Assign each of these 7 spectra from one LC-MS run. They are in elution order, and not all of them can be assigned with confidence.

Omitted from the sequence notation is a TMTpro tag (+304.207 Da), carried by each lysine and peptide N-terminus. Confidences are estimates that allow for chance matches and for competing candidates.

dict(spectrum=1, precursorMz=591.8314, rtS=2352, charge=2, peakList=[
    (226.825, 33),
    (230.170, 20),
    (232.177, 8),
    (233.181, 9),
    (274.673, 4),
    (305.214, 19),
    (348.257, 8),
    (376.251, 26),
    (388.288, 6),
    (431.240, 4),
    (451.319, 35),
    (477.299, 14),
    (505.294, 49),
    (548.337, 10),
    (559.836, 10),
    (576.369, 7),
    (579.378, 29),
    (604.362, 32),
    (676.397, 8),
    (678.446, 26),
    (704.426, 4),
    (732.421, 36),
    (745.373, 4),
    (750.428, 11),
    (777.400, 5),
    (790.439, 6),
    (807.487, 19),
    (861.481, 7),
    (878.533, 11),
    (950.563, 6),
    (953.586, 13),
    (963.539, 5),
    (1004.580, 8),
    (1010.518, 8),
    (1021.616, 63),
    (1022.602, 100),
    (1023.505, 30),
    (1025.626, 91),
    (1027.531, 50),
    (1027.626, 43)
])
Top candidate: TAAQNAFR
Confidence: high, 90%
Molecular formula: C45[13C]7H84N14[15N]2O15 | Precursor error: +0.4 ppm | Bonds covered: 6 of 7 | Neutral mass: 1181.648 Da
Marked peaks: 305.21 is cleaved tag, 477.30 is b2, 548.34 is b3, 676.40 is b4, 777.40 is y7, 790.44 is b5, 861.48 is b6

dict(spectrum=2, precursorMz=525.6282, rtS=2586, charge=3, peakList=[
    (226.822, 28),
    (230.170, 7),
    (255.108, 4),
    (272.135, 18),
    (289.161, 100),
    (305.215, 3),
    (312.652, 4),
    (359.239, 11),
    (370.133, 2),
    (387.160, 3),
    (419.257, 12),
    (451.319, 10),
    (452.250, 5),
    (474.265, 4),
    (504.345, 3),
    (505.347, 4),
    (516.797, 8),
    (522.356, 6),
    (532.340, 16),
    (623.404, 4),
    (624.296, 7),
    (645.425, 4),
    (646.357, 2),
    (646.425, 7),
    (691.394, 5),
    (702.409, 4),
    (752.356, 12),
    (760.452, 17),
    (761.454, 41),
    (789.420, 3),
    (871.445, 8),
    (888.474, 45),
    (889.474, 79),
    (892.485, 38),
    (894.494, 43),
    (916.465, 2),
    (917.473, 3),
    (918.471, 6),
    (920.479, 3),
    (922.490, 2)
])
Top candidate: M[Oxidation]GDQLSTAK
Confidence: high, 90%
Molecular formula: C54[13C]14H117N13[15N]4O22S | Precursor error: -0.2 ppm | Bonds covered: 6 of 8 | Neutral mass: 1573.863 Da
Marked peaks: 305.22 is cleaved tag, 451.32 is y1, 452.25 is b1, 504.35 is y2-H2O, 522.36 is y2, 623.40 is y3, 624.30 is b3, 752.36 is b4, 888.47 is b6-CH4SO

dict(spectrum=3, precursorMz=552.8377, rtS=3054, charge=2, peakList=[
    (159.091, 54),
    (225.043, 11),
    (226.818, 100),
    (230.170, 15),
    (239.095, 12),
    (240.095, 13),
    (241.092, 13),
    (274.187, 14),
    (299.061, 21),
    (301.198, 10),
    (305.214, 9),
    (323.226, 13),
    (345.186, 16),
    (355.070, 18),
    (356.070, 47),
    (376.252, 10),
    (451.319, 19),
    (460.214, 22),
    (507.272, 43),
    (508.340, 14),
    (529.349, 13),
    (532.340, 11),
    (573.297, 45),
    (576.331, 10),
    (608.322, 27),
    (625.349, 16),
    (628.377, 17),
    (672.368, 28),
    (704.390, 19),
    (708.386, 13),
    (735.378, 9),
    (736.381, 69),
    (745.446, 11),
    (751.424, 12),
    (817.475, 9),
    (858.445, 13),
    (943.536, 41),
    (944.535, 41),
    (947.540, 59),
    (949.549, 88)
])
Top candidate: AAEQLIR
Confidence: moderate, 80%
Lower-ranked matches: AAEQLLR (very low, 10%)
Neutral mass: 1103.661 Da
Marked peaks for the leading candidate: 305.21 is cleaved tag, 376.25 is b1, 529.35 is y4, 576.33 is b3, 704.39 is b4, 817.48 is b5

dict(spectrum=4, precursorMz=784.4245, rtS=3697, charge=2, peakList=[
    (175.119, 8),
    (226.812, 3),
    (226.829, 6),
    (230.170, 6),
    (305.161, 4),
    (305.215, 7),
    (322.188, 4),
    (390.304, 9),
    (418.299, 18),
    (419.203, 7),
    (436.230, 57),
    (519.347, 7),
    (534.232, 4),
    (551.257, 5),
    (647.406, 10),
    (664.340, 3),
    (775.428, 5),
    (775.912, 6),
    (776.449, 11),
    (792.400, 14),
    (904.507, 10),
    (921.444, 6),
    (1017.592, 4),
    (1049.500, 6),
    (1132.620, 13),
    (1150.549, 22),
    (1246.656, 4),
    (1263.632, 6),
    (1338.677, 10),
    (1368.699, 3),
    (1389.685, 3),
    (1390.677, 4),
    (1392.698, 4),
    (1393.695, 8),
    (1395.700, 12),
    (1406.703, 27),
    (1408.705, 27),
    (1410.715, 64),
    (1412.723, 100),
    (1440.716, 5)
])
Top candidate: LTQEQLDNFR
Confidence: very high, 99%
Molecular formula: C62[13C]7H111N17[15N]2O22 | Precursor error: +1.1 ppm | Bonds covered: 9 of 9 | Neutral mass: 1566.834 Da
Marked peaks: 175.12 is y1, 305.16 is y2-NH3, 305.22 is cleaved tag, 322.19 is y2, 390.30 is a1, 418.30 is b1, 419.20 is y3-NH3, 436.23 is y3, 519.35 is b2, 534.23 is y4-NH3, 551.26 is y4, 647.41 is b3, 664.34 is y5, 775.91 is precursor-NH3++, 776.45 is b4, 792.40 is y6, 904.51 is b5, 921.44 is y7, 1017.59 is b6, 1049.50 is y8, 1132.62 is b7, 1150.55 is y9, 1246.66 is b8

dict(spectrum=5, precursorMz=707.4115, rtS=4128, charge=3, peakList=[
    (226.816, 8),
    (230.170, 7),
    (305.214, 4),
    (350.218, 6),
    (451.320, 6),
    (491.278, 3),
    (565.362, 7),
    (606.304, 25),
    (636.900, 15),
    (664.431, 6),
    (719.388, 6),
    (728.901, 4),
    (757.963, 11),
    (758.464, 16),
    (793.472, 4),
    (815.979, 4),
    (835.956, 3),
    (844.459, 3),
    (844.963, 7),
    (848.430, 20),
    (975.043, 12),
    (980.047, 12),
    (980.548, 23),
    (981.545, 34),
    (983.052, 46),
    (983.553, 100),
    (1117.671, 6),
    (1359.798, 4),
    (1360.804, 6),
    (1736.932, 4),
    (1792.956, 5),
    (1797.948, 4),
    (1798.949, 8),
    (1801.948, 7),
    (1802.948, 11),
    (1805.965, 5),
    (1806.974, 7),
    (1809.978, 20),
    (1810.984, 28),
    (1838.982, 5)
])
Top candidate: GEDIEPLRLEVNK
Confidence: very high, 99%
Molecular formula: C81[13C]14H160N20[15N]4O29 | Precursor error: -0.4 ppm | Bonds covered: 8 of 12 | Neutral mass: 2119.213 Da
Marked peaks: 305.21 is cleaved tag, 451.32 is y1, 491.28 is b2, 565.36 is y2, 606.30 is b3, 636.90 is y8++, 664.43 is y3, 719.39 is b4, 728.90 is b10++, 757.96 is y10++, 758.46 is y10++ isotope, 793.47 is y4, 848.43 is b5

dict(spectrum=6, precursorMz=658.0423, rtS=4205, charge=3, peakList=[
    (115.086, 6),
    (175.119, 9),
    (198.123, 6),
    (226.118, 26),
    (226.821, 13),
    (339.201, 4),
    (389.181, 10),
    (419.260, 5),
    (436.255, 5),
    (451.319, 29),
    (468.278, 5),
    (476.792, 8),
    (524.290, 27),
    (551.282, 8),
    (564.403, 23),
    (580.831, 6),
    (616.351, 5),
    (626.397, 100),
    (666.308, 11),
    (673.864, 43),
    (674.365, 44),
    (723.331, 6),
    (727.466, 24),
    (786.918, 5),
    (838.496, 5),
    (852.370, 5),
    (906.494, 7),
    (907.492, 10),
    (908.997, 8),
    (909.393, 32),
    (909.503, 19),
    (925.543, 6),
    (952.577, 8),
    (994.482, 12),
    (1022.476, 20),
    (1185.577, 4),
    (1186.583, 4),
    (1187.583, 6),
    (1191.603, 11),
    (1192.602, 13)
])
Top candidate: DRLTAADLADPQLLR
Confidence: high, 90%
Molecular formula: C79[13C]7H147N23[15N]2O27 | Precursor error: -1.2 ppm | Bonds covered: 5 of 14 | Neutral mass: 1971.105 Da
Marked peaks: 175.12 is y1, 339.20 is PQL internal, 524.29 is b7++, 580.83 is b8++, 616.35 is b9++, 626.40 is y5, 673.86 is b10++, 674.37 is b10++ isotope, 925.54 is y8

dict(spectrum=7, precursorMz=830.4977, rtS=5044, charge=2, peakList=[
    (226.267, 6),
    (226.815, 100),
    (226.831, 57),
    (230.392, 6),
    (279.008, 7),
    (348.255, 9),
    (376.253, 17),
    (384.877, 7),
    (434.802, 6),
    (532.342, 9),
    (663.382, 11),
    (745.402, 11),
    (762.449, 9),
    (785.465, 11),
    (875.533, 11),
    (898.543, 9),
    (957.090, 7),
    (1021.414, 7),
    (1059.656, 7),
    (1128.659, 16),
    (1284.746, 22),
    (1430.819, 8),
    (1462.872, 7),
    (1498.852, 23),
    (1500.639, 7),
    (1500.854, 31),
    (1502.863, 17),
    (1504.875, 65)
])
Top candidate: AGVMVLIAGGNVVR
Confidence: high, 90%
Molecular formula: C67[13C]7H131N19[15N]2O19S | Precursor error: -1.1 ppm | Bonds covered: 6 of 13 | Neutral mass: 1658.981 Da
Marked peaks: 348.26 is a1, 376.25 is b1, 532.34 is b3, 663.38 is b4, 762.45 is b5, 785.47 is y8, 875.53 is b6, 898.54 is y9, 1059.66 is b8, 1128.66 is y11, 1284.75 is y13

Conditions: Enzyme: trypsin. Acquisition was done on Orbitrap Fusion Lumos.